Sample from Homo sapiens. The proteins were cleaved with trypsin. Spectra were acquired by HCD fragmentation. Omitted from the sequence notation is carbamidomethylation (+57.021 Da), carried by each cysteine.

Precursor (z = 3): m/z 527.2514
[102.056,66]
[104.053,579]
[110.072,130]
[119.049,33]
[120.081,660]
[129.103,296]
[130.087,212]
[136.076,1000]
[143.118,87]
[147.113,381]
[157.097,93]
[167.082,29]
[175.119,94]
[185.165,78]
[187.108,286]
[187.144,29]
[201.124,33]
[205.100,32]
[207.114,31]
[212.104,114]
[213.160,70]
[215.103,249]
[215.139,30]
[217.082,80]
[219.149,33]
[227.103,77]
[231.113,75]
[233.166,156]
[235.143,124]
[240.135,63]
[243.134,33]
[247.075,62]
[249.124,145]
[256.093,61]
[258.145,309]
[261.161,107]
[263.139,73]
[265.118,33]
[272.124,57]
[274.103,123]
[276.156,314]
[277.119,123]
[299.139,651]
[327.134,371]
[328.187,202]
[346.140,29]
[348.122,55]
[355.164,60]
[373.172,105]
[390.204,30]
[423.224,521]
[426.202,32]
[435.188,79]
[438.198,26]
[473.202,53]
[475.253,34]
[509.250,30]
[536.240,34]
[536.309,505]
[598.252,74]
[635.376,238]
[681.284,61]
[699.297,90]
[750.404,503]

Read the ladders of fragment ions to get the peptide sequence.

For the precursor at m/z 527.2514 in charge state 3+, the neutral mass is 1578.732 Da.

y ladder as read from the C-terminus, with water plus a proton (19.018) as the base:
y1 147.113: +128.095 = K
y2 276.156: +129.043 = E
y3 423.224: +147.068 = F
y4 536.309: +113.085 = L/I
y5 635.376: +99.067 = V
y6 750.404: +115.028 = D
Between the last y ion and the whole peptide (MH+): 829.34 = unidentified residues

From a start of one proton (1.007), the b ions read from the N-terminal end:
b2 327.134: +326.127 = perhaps Y + Y
b3 426.202: +99.068 = V
b5 598.252: +172.050 = maybe D + G; order not shown
b6 699.297: +101.045 = T

Joining the ladders at b 699.297 and y 750.404: 131.05 = M

Partial sequence: (326.127 Da)V(172.050 Da)TMDVLFEK. I and L are not distinguished.

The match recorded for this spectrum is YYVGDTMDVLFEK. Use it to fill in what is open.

326.127: YY, 326.127 by calculation
172.050: GD, 172.048 by calculation
Peptide mass: 1578.728 Da (calculated).

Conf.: 0.99
Peaks accounted for: {"147.113": "y1", "276.156": "y2", "423.224": "y3", "536.309": "y4", "635.376": "y5", "750.404": "y6", "327.134": "b2", "426.202": "b3", "598.252": "b5", "699.297": "b6", "129.103": "y1-H2O", "130.087": "y1-NH3", "258.145": "y2-H2O", "681.284": "b6-H2O", "299.139": "a2", "157.097": "internal-VG", "185.165": "internal-VL-CO", "187.108": "internal-DV-CO", "213.160": "internal-VL", "215.103": "internal-DV", "217.082": "internal-DT", "233.166": "internal-LF-CO", "235.143": "internal-YV-CO", "247.075": "internal-MD", "249.124": "internal-FE-CO", "256.093": "internal-GDT-H2O", "261.161": "internal-LF", "263.139": "internal-YV", "272.124": "internal-VGD", "274.103": "internal-GDT", "277.119": "internal-FE", "328.187": "internal-DVL", "346.140": "internal-MDV", "348.122": "internal-DTM", "373.172": "internal-VGDT", "390.204": "internal-LFE", "435.188": "internal-YVGD", "475.253": "internal-DVLF", "102.056": "Imm-E", "104.053": "Imm-M", "120.081": "Imm-F", "136.076": "Imm-Y"}